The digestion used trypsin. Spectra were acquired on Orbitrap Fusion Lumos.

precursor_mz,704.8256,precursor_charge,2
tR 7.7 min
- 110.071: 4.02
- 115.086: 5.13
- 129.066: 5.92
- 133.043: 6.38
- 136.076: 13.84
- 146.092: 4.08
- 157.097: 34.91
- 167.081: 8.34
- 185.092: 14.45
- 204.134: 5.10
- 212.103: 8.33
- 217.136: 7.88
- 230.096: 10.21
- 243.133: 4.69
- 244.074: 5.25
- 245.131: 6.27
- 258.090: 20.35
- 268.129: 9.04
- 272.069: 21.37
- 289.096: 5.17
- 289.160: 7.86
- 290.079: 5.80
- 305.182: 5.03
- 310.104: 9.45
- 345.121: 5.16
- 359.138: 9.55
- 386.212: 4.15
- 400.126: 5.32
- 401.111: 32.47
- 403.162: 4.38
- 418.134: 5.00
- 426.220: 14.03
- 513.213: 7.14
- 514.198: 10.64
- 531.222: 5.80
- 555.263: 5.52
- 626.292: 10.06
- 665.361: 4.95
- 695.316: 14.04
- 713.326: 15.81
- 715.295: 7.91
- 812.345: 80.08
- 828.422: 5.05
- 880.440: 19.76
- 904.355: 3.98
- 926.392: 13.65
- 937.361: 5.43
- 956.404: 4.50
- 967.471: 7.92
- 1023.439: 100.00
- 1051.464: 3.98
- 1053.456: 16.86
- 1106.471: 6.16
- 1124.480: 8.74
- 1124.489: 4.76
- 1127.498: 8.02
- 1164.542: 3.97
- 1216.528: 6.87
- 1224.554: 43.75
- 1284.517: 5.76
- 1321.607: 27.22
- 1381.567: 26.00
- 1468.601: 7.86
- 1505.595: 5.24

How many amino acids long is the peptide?
A total of 13 residues.

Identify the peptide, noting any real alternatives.
SPPC[+57.0215]SPSYDLTGK, probability 99%

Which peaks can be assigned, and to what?
1224.55 = y11, 157.10 = a2, 1321.61 = y12, 880.44 = y8, 185.09 = b2, 136.08 = imm Y, 167.08 = b2-18, 1127.50 = y10, 967.47 = y9, 133.04 = imm C(cam), 345.12 = internal-PC[+57.0215]S, 204.13 = y2, 305.18 = y3
Further peaks fit a co-eluting peptide: QC[+57.0215]ELLSPC[+57.0215]TPNPC[+57.0215]EHGGR [z=3] - 289.10 = b2, 289.16 = y3, 426.22 = y4, 531.22 = b4, 555.26 = y5, 715.30 = y6, 812.35 = y7, 926.39 = y8, 1023.44 = y9, 1124.49 = y10, 1284.52 = y11, 1381.57 = y12, 1468.60 = y13